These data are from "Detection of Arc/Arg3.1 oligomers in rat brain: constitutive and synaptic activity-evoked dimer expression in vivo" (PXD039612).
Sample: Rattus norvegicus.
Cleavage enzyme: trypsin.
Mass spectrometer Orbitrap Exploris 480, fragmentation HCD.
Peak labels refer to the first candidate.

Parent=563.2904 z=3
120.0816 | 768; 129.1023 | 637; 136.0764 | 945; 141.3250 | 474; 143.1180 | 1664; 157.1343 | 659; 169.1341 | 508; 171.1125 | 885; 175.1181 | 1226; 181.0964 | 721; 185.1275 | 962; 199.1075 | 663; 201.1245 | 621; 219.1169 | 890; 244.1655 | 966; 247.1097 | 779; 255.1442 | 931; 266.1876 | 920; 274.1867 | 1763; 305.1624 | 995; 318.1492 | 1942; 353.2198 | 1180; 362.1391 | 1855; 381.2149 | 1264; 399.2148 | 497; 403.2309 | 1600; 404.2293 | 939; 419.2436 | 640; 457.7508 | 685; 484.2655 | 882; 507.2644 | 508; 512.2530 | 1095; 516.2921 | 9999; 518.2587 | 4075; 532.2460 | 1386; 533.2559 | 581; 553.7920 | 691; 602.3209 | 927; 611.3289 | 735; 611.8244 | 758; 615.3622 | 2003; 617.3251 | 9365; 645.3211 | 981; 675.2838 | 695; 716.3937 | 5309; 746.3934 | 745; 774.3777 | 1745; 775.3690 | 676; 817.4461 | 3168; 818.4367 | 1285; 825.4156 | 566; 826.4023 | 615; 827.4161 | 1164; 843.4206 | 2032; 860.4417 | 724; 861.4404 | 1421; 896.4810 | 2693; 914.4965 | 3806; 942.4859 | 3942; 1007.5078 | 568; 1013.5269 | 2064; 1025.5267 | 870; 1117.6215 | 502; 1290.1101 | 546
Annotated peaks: 617.3251 is y5; 716.3937 is y6; 518.2587 is y4; 914.4965 is y8; 817.4461 is y7; 896.4810 is y8-H2O; 318.1492 is b3; 362.1391 is int(M(ox)VD); 274.1867 is y2; 774.3777 is b7; 143.1180 is a2; 403.2309 is y3; 532.2460 is b5; 175.1181 is y1; 353.2198 is b4-CH4SO; 645.3211 is b6; 219.1169 is int(VM(ox)-CO); 171.1125 is b2; 1025.5267 is y9-H2O; 247.1097 is int(VM(ox)); 181.0964 is int(PT-H2O); 457.7508 is y8++; 199.1075 is int(PT); 201.1245 is int(TV)
Call: AVM(ox)VDLEPTVVDEVR 99%
Modifications: oxidation on M3
Monoisotopic mass: 1686.8498 Da
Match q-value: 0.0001